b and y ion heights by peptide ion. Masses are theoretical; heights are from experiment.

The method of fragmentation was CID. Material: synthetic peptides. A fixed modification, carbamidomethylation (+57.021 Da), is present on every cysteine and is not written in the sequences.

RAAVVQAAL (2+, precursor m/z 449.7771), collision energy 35
132.10/2 [y1], 203.14/4 [y2]
228.15/1 [b2], 249.16/1 [b5++]
274.18/2 [y3], 299.18/1 [b3]
313.19/1 [b6++], 348.71/19 [b7++]
384.23/100 [b8++], 398.25/3 [b4]
402.23/3 [y4], 497.32/4 [b5]
501.30/2 [y5], 600.37/1 [y6]
625.38/5 [b6], 671.41/11 [y7]
696.42/9 [b7], 767.45/11 [b8]

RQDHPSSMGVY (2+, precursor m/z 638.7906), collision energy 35
182.08/1 [y1], 281.15/1 [y2]
285.17/1 [b2], 317.66/1 [b5++]
338.17/1 [y3], 361.17/3 [b6++]
400.19/9 [b3], 404.69/5 [b7++]
439.20/1 [y8++], 469.21/1 [y4]
470.21/5 [b8++], 496.71/1 [y9++]
498.72/97 [b9++], 537.25/40 [b4]
548.25/100 [b10++], 556.24/1 [y5]
634.31/1 [b5], 643.28/1 [y6]
721.34/2 [b6], 740.33/19 [y7]
808.37/2 [b7], 877.39/3 [y8]
939.41/4 [b8], 992.41/1 [y9]
996.43/5 [b9], 1095.50/1 [b10]
1120.47/1 [y10]

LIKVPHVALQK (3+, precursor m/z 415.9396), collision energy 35
138.09/1 [y2++], 147.11/2 [y1]
178.14/1 [b3++], 227.18/13 [b2]
230.15/1 [y4++], 275.17/1 [y2]
276.20/1 [b5++], 279.68/2 [y5++]
344.73/17 [b6++], 348.21/4 [y6++]
355.27/1 [b3], 388.26/5 [y3]
394.26/8 [b7++], 396.74/21 [y7++]
429.78/3 [b8++], 446.27/9 [y8++]
454.34/2 [b4], 459.29/17 [y4]
486.32/3 [b9++], 510.32/100 [y9++]
550.35/7 [b10++], 551.39/2 [b5]
558.36/19 [y5], 566.86/25 [y10++]
688.45/4 [b6], 695.42/1 [y6]
787.52/1 [b7], 792.47/22 [y7]
858.56/1 [b8], 891.54/3 [y8]
971.64/1 [b9]

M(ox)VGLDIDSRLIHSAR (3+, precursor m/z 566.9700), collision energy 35
167.10/1 [y3++], 175.12/1 [y1]
235.63/1 [y4++], 246.16/1 [y2]
247.11/6 [b2], 292.17/1 [y5++]
304.13/3 [b3], 333.19/1 [y3]
348.71/1 [y6++], 417.22/2 [b4]
426.76/1 [y7++], 470.25/27 [y4]
470.28/27 [y8++], 502.25/1 [b9++]
527.79/3 [y9++], 532.24/3 [b5]
558.79/2 [b10++], 583.33/1 [y5]
584.33/9 [y10++], 615.33/1 [b11++]
641.85/18 [y11++], 645.33/1 [b6]
683.86/1 [b12++], 696.42/2 [y6]
698.39/10 [y12++], 726.90/100 [y13++]
727.38/100 [b13++], 760.35/5 [b7]
776.43/5 [y14++], 847.39/1 [b8]
852.52/1 [y7], 939.55/1 [y8]
1003.49/1 [b9], 1116.57/1 [b10]
1229.66/1 [b11]